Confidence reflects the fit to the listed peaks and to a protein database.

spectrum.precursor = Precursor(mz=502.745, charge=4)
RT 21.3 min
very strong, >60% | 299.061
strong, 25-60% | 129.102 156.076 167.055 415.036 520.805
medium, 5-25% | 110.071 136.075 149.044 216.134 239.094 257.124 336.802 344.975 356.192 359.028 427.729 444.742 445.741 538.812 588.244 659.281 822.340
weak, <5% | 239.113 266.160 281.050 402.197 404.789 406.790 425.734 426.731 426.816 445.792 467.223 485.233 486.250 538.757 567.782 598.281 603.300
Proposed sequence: SKADYEKHKVYACEVTH (confidence 99%)
PTMs: none
Calculated mass: 2006.9520 Da
Explained intensity: 25%
Precursor neutral mass: 2006.951 Da
Order not fixed by the main ion series: S1-K2, A3-D4, Y5-V10
Fragment assignments: y1 (156.076), y2 (257.124), y3 (356.192), y4 (485.233), y5 (588.244), y6 (659.281), y7 (822.340), y15³⁺ (598.281), b2 (216.134), b4 (402.197), y2-H2O (239.113), y4-H2O (467.223), H immonium (110.071), Y immonium (136.075)

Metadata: The origin of the sample is Homo sapiens. Sample conditions: material: tumor tissue; clinical group: clear cell renal cell carcinoma; extract: HLA class II peptides (Tü39 and L243 immunoprecipitation). The spectra come from peptides that were not subjected to protease digestion. Instrument: LTQ Orbitrap (fragmentation by HCD).